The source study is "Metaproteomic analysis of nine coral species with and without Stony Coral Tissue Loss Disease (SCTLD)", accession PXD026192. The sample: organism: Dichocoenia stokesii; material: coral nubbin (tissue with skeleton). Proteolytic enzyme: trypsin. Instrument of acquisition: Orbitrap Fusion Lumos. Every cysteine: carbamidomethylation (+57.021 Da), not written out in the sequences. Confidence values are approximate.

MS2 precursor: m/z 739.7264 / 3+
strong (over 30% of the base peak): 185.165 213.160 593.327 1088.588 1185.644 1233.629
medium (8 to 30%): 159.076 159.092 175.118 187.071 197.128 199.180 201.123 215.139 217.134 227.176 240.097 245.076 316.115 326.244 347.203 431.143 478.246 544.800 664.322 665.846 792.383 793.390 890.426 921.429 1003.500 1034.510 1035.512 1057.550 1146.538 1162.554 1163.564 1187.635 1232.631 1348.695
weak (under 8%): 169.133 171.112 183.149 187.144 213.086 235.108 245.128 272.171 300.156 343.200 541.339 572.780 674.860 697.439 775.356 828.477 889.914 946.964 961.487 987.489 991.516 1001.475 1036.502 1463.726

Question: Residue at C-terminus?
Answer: It is lysine (K).

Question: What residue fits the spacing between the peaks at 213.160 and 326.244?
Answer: A gap of 113.084 fits leucine or isoleucine (L/I), residue mass 113.084.

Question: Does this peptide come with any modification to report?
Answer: No reportable modification.

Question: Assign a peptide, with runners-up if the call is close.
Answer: VLIIGDEEYPPYMRPPLSK
Probability: 99%
Runners-up: n/a

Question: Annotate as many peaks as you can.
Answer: 541.34 [y5] | 697.44 [y6 +R] | 828.48 [y7 +M] | 1088.59 [y9 +PY] | 544.80 [y9++] | 1185.64 [y10 +P] | 593.33 [y10++] | 1348.70 [y11 +Y] | 674.86 [y11++] | 889.91 [y15++] | 213.16 [b2 +VL] | 326.24 [b3 +I] | 665.85 [y11-H2O++] | 185.17 [a2] | 171.11 [IG internal] | 199.18 [LI-CO internal] | 201.12 [LS internal] | 227.18 [LI internal] | 245.08 [DE internal] | 431.14 [GDEE internal]
Likely co-fragmented peptide: DAEQLEQWMATR, charge 2, m/z 739.34; its peaks: 175.12 [y1] | 187.07 [b2] | 316.12 [b3] | 347.20 [y3] | 478.25 [y4] | 664.32 [y5] | 792.38 [y6] | 921.43 [y7] | 1034.51 [y8]